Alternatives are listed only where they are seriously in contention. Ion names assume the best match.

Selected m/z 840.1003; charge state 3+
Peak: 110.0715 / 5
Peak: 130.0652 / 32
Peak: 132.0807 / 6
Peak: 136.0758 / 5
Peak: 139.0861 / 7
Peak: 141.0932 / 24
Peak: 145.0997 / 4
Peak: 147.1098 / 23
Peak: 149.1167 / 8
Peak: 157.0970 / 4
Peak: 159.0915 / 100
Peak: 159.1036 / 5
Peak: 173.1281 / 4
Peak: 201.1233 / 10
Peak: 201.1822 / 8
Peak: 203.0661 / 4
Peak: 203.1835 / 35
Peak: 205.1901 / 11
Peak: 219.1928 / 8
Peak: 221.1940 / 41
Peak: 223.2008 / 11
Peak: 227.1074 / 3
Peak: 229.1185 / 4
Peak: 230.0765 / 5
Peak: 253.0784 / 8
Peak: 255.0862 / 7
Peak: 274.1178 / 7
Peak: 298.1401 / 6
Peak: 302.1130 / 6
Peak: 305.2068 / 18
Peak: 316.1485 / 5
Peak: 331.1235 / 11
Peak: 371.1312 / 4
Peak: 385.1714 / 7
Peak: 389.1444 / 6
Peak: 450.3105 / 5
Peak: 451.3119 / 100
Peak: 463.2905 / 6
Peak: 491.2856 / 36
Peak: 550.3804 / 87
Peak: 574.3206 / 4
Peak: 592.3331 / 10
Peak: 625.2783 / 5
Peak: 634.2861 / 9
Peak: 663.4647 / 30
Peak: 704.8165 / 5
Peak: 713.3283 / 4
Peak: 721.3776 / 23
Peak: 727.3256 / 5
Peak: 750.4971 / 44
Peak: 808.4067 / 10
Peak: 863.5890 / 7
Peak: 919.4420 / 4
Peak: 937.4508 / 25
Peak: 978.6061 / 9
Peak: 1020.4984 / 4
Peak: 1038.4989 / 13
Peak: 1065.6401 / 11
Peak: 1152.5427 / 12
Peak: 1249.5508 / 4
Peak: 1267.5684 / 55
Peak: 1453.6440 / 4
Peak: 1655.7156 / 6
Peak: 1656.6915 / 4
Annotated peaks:
  451.3119 y1
  550.3804 y2
  663.4647 y3
  750.4971 y4
  863.5890 y5
  978.6061 y6
  1065.6401 y7
  491.2856 b1
  592.3331 b2
  721.3776 b3
  808.4067 b4
  937.4508 b5
  1038.4989 b6
  1152.5427 b7
  1267.5684 b8
  1453.6440 b9
  1655.7156 b11
  574.3206 b2-18
  919.4420 b5-18
  1020.4984 b6-18
  1249.5508 b8-18
  463.2905 a1
  173.1281 int LS-28
  201.1233 int LS
  203.0661 int SD
  229.1185 int DL
  230.0765 int ND
  274.1178 int WS
  298.1401 int SDL-18
  302.1130 int DW
  316.1485 int SDL
  331.1235 int TND
  371.1312 int DWS-18
  389.1444 int DWS
  159.0915 imm. W
Hits:
1) (+304.21)-WTESETNDWSDLSLVK(+304.21) [0.99]
Elemental formula: C98[13C]14H172N26[15N]2O37
Calculated monoisotopic mass: 2517.2849 Da
Cleavages seen: 15 of 15
From protein: VCBS repeat-containing protein (C7M84_000902, A0A423TV81)
Residues: 209-224
Taxon: Penaeus vannamei
Measured neutral mass: 2517.279 Da
Peptide ends: one end was not made by the enzyme
Order not fixed by the main ion series: none

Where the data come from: Taxon: Penaeus vannamei. Sample details: material: hepatopancreas; treatment: white spot syndrome virus infection; time: 12 h post infection. Cleaved with trypsin. Spectrometer: Q Exactive HF.